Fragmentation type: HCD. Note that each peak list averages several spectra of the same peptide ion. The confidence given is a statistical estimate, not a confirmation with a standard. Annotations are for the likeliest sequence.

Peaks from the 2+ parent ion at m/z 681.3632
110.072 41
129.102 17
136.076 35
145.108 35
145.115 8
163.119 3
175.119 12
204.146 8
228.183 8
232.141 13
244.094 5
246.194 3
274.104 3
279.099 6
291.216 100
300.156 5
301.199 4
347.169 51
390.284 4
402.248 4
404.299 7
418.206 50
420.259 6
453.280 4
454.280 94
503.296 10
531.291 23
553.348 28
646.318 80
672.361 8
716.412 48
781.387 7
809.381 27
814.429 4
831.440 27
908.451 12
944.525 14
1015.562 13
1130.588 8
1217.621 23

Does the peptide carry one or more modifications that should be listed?
Yes. The peptide carries the following: an iTRAQ 4-plex tag on the N-terminus and an iTRAQ 4-plex tag on K9.

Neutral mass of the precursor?
It is 1360.712 Da, since (m/z − 1.00728) × 2 gives that value.

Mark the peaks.
291.216 y1
454.280 y2
553.348 y3
716.412 y4
831.440 y5
944.525 y6
1015.562 y7
1130.588 y8
232.141 b1
347.169 b2
418.206 b3
531.291 b4
646.318 b5
809.381 b6
908.451 b7
204.146 a1
503.296 a4
781.387 a6
672.361 prec-H2O++
279.099 internal DY
300.156 internal DAL
136.076 Y immonium
145.108 intact tag

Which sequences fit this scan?
(itraq4)-SDALDYVYK(itraq4)
Chance of being right: 99%
Other possibilities: n/a

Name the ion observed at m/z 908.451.
The ion b7 gives the peak at m/z 908.451; it corresponds to the first 7 residues (SDALDYV), charge 1+.

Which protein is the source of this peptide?
DNA/RNA-binding protein ALBA2 (ALBA2, Q8IDN4), residues 21 to 29.

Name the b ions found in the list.
b1, b2, b3, b4, b5, b6 and b7.